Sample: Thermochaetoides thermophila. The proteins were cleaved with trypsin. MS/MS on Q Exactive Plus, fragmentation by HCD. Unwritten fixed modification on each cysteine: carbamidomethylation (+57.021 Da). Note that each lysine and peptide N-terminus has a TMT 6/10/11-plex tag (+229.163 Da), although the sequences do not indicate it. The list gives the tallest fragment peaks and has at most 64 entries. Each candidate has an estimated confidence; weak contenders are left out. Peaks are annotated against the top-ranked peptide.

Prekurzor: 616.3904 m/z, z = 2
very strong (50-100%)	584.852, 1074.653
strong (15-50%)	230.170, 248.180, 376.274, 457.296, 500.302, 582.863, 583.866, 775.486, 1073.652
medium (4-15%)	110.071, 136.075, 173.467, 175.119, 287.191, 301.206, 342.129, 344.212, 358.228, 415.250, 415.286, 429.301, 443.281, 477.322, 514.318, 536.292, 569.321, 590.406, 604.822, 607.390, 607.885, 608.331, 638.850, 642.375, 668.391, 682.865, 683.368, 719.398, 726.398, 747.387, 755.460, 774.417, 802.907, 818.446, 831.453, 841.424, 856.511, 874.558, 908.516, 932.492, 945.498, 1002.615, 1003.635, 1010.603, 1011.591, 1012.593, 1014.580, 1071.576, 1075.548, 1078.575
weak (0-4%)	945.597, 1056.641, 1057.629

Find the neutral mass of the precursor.
Neutral mass: 1230.766 Da; formula: (m/z − 1.00728) × 2.

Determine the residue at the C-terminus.
Lysine (K).

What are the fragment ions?
| m/z | ion |
|---|---|
| 376.27 | y1 +K |
| 477.32 | y2 +T |
| 590.41 | y3 +L |
| 775.49 | y5 +GQ |
| 874.56 | y6 +V |
| 945.60 | y7 +A |
| 287.19 | b1 +G |
| 358.23 | b2 +A |
| 457.30 | b3 +V |
| 514.32 | b4 +G |
| 642.38 | b5 +Q |
| 755.46 | b6 +L |
| 856.51 | b7 +T |
| 429.30 | a3 |
| 607.39 | prec-18^2 |
| 230.17 | intact tag |

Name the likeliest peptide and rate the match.
GAVGQLTK (99%)

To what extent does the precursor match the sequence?
From the calculated m/z, 616.3924, an error of -3.2 ppm follows.

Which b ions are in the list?
b1, b2, b3, b4, b5, b6 and b7.

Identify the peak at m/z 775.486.
m/z 775.486 corresponds to y5, i.e. the last 5 residues (GQLTK), charge 1+.